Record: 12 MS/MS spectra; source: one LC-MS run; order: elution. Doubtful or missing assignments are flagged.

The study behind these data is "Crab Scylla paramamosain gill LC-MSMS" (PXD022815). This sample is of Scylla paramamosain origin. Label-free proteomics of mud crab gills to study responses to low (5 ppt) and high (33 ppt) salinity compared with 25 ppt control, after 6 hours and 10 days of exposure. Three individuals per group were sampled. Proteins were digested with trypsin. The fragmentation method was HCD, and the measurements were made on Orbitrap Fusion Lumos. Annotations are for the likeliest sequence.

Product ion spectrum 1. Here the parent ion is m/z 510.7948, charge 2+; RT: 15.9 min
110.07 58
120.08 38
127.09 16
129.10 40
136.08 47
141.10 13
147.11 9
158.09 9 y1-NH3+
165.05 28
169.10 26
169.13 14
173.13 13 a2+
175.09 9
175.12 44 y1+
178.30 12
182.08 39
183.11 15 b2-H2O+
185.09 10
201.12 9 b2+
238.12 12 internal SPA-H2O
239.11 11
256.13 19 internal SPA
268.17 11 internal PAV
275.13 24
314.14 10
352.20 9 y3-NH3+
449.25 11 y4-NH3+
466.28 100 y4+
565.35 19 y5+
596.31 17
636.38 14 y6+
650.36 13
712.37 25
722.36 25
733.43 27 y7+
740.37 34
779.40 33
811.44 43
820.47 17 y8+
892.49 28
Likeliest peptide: VTSPAVPPPR, probability 0.99
Precursor mass error: -1.3 ppm
Explained intensity: 35%
Residues whose order the peaks leave open: V1-T2

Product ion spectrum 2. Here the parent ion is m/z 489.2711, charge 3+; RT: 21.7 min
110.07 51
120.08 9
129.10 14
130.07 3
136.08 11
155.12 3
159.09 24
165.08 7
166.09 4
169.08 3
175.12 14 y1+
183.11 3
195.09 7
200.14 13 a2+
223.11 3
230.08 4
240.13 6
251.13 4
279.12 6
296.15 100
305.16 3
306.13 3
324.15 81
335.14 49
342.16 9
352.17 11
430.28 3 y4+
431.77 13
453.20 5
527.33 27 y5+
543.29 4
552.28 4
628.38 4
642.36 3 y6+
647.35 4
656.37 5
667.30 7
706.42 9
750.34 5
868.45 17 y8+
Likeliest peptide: NLIEKPEDPAIAR, probability 0.90
Precursor mass error: -1.5 ppm
Explained intensity: 14%
Residues whose order the peaks leave open: N1-K5, P6-E7, A10-A12

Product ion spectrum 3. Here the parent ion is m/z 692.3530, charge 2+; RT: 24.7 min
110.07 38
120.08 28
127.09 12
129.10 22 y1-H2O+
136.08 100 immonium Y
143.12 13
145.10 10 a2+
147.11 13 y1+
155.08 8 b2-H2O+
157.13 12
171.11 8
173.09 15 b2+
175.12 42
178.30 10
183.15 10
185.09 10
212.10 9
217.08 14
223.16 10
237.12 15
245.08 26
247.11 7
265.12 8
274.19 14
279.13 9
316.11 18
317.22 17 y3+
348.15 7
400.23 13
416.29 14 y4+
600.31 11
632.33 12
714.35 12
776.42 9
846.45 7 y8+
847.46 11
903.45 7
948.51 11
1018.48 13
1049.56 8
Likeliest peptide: ATYTTATEEVGLK, probability 0.90
Precursor mass error: -1.1 ppm
Explained intensity: 33%
Residues whose order the peaks leave open: A1-T2, Y3-T5, A6-E9, G11-L12

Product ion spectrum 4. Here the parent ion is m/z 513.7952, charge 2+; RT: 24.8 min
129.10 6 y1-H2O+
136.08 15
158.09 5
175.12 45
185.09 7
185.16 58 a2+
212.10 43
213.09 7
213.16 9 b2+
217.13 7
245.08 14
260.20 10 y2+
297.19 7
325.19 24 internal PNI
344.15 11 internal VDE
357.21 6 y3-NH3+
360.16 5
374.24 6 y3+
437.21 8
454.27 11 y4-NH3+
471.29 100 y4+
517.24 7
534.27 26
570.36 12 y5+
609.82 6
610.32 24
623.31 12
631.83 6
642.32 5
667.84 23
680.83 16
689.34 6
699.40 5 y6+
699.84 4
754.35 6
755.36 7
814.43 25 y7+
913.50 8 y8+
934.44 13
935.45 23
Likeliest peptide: IVDEVPNIK, probability 0.99
Precursor mass error: +0.1 ppm
Explained intensity: 46%
Residues whose order the peaks leave open: I8-K9

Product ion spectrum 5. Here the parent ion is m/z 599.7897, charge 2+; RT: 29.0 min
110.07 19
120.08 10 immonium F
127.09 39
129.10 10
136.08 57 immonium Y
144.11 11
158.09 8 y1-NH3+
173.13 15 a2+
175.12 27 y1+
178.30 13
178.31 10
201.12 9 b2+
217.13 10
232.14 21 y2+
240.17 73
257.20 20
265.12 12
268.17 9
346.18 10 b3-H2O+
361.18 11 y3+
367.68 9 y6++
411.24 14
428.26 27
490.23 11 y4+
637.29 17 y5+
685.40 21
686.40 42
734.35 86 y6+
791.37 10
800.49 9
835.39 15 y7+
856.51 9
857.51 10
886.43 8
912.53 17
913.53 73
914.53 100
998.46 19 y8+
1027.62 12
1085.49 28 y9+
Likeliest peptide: ISYTPFEEGR, probability 0.99
Precursor mass error: -1.5 ppm
Explained intensity: 38%
Residues whose order the peaks leave open: none

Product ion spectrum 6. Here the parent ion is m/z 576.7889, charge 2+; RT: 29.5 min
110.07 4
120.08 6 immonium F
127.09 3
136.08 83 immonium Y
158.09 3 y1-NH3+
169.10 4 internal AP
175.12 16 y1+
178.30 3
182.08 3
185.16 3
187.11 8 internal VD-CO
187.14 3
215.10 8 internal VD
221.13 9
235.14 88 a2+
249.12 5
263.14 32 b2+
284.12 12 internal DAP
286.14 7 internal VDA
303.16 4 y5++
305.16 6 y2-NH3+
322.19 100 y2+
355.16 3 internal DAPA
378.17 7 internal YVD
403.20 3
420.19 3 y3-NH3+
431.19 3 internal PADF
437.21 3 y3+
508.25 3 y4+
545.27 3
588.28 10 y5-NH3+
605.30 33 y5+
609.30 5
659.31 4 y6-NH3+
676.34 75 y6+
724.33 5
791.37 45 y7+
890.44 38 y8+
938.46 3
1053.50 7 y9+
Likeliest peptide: VYVDAPADFR, probability 0.99
Precursor mass error: +1.8 ppm
Explained intensity: 92%
Residues whose order the peaks leave open: none

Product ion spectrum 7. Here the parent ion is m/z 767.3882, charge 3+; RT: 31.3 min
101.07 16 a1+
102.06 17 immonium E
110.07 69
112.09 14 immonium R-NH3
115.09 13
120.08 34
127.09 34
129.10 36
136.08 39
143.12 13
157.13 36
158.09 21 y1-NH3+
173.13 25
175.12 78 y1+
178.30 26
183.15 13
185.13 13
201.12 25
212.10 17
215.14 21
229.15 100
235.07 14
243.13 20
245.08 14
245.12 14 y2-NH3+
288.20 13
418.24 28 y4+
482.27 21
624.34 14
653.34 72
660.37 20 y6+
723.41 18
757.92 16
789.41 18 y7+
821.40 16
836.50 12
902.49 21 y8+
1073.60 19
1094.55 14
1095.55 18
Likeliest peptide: QERDEEGREVGILEIEGVSR, probability 0.90
Precursor mass error: +1.0 ppm
Explained intensity: 24%
Residues whose order the peaks leave open: Q1-I12, I15-E16, G17-S19

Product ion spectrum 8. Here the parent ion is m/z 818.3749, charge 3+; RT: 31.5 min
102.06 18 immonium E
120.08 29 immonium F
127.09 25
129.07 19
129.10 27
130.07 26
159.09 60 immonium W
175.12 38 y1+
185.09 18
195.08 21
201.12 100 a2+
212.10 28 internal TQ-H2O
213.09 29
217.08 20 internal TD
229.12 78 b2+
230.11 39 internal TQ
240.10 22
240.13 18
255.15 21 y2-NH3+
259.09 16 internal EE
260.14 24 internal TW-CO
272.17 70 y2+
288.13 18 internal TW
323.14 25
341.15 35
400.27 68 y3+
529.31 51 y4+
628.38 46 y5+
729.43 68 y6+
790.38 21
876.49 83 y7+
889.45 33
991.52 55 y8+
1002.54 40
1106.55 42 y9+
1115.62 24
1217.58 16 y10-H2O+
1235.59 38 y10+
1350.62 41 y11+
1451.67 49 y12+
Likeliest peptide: VEETQQTWTDEDDFTVEKPR, probability 0.99
Precursor mass error: -0.1 ppm
Explained intensity: 75%
Residues whose order the peaks leave open: V1-E2, E3-W8

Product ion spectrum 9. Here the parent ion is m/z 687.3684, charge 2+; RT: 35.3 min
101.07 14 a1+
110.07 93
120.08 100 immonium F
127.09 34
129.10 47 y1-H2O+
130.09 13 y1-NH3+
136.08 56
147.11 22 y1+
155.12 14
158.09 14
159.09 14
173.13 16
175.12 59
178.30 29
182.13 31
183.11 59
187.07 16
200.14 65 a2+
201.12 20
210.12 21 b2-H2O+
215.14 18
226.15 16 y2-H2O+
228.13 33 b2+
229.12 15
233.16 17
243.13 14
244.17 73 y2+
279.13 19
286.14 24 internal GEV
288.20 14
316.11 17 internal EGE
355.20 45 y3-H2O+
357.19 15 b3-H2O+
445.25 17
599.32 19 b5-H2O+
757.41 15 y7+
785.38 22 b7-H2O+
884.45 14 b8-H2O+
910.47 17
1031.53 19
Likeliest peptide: QVFLEGEVVEPK, probability 0.90
Precursor mass error: -1.2 ppm
Explained intensity: 49%
Residues whose order the peaks leave open: Q1-V2, F3-E5, G6-E10

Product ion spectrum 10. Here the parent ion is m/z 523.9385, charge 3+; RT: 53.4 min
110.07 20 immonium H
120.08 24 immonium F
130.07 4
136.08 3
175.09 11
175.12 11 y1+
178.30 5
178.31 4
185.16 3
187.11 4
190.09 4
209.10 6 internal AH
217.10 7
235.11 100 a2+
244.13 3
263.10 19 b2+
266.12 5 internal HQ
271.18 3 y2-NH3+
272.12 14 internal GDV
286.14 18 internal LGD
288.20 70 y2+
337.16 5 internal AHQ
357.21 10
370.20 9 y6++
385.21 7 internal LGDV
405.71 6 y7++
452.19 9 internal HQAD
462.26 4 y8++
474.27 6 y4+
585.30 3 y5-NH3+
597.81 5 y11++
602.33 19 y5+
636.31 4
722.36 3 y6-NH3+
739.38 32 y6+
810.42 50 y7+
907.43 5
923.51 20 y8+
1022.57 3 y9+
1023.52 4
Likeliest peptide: DFLGDVIAHQADLR, probability 0.99
Precursor mass error: -0.7 ppm
Explained intensity: 87%
Residues whose order the peaks leave open: D1-F2, G4-D5, A11-D12

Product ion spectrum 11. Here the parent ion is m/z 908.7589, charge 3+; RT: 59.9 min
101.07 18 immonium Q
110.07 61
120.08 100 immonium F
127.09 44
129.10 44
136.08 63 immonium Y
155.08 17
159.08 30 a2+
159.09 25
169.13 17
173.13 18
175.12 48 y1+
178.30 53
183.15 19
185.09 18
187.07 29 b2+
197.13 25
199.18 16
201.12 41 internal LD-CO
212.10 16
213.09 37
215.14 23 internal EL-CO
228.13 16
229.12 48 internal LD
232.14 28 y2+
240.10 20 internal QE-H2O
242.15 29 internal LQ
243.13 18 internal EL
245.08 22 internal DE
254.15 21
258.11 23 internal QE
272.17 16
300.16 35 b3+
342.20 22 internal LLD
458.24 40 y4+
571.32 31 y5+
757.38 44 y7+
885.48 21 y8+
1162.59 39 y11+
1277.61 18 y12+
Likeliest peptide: DALQELLDEFGTDDGGYKGELPEGR, probability 0.90
Precursor mass error: -0.5 ppm
Explained intensity: 63%
Residues whose order the peaks leave open: D1-A2, Q4-D13, G15-Y17, G19-E20, P22-E23

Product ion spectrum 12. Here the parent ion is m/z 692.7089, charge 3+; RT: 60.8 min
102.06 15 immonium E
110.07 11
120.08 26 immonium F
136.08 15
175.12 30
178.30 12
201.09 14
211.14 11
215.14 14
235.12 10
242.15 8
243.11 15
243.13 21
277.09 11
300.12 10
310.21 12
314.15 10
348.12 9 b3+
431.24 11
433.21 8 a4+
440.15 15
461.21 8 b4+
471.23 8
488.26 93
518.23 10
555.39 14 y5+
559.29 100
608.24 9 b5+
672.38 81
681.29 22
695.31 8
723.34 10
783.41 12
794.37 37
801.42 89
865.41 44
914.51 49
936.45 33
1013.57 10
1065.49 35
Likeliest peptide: M(ox)AELM(ox)LAFPSDLGLPIVVK, probability 0.60